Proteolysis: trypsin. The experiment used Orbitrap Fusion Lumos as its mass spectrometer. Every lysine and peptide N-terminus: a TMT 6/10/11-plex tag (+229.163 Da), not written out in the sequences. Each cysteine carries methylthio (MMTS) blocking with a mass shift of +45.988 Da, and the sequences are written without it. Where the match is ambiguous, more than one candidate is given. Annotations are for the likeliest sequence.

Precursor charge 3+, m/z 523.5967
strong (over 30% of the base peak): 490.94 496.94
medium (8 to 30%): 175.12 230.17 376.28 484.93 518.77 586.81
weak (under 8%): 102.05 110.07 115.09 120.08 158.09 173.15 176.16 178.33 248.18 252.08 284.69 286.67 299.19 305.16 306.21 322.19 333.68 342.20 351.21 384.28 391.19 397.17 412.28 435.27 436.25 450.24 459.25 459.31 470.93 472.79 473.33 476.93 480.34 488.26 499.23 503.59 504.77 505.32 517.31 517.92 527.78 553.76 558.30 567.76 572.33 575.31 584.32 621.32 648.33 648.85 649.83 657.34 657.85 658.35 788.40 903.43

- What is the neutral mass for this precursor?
  1567.768 Da. Working: subtract the proton mass 1.00728 from the m/z, then multiply by 3.

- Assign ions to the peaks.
  - imm(E), 102.05
- imm(H), 110.07
- imm(F), 120.08
- y1-NH3, 158.09
- y1, 175.12
- tag ion, 230.17
- b3-H3PO4²⁺, 284.69
- y4²⁺, 286.67
- y2-NH3, 305.16
- y2, 322.19
- b3²⁺, 333.68
- b4-H3PO4²⁺, 342.20
- b4²⁺, 391.19
- b1, 397.17
- b2-H3PO4, 412.28
- y3, 435.27
- b6-H3PO4²⁺, 450.24
- precursor-H3PO4³⁺, 490.94
- b6²⁺, 499.23
- precursor-NH3³⁺, 517.92
- b7-H3PO4²⁺, 518.77
- b7²⁺, 567.76
- y4, 572.33
- b8-H3PO4²⁺, 575.31
- y9²⁺, 586.81
- b9-H3PO4²⁺, 648.85
- y6, 788.40
- y7, 903.43

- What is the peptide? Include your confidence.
  1. S(+79.97)LRDSEHIFR (0.99)

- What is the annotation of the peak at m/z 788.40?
  m/z 788.40 is due to y6, that is, the last 6 residues (SEHIFR), charge 1+.